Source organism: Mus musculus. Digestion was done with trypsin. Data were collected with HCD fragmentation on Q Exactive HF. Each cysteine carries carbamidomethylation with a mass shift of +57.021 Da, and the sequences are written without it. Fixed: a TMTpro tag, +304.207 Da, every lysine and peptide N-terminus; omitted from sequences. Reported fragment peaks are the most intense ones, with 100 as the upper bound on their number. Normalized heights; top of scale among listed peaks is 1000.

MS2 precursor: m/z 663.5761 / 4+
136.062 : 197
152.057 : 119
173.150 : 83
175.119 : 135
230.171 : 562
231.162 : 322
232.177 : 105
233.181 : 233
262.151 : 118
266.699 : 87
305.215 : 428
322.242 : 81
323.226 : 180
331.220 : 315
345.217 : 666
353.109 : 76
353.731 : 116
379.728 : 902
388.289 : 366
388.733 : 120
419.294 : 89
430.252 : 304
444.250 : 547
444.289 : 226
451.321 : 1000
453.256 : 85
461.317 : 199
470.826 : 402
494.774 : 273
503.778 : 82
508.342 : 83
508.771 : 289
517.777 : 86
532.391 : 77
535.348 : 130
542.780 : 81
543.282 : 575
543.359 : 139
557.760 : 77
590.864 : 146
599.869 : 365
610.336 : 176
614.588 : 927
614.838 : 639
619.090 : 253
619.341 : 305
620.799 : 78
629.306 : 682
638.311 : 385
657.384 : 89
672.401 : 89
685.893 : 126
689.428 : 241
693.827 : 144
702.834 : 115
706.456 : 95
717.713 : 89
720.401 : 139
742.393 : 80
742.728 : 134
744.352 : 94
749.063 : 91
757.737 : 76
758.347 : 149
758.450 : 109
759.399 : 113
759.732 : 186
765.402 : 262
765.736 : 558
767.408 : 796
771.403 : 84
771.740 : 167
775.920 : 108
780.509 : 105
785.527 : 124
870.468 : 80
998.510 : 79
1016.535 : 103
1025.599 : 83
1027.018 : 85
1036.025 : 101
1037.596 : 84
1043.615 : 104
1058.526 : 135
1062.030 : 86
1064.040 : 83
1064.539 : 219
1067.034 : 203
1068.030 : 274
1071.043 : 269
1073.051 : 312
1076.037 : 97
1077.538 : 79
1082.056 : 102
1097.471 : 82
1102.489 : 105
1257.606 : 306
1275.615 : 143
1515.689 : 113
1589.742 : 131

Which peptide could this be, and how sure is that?
RVES(+79.97)EES(+79.97)GDEEGKK - confident

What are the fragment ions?
b1 2+ at 231.162; whole tag at 305.215; b3 2+ at 345.217; b4-H3PO4 2+ at 379.728; b5-H3PO4 2+ at 444.250; y1 at 451.321; b1 at 461.317; y3 2+ at 470.826; b6-H3PO4 2+ at 508.771; a2 at 532.391; y4 2+ at 535.348; b2-NH3 at 543.359; b6 2+ at 557.760; y5-H2O 2+ at 590.864; y5 2+ at 599.869; y6 2+ at 657.384; b3-NH3 at 672.401; y7 2+ at 685.893; b3 at 689.428; y8-H3PO4 2+ at 720.401; b4-H3PO4 at 758.450; b6-H3PO4 at 1016.535

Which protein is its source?
Protein phosphatase 1 regulatory subunit 7 (Ppp1r7, Q3UM45), residues 21 to 34.

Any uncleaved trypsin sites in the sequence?
Number missed: 2, directly after R1 and K13.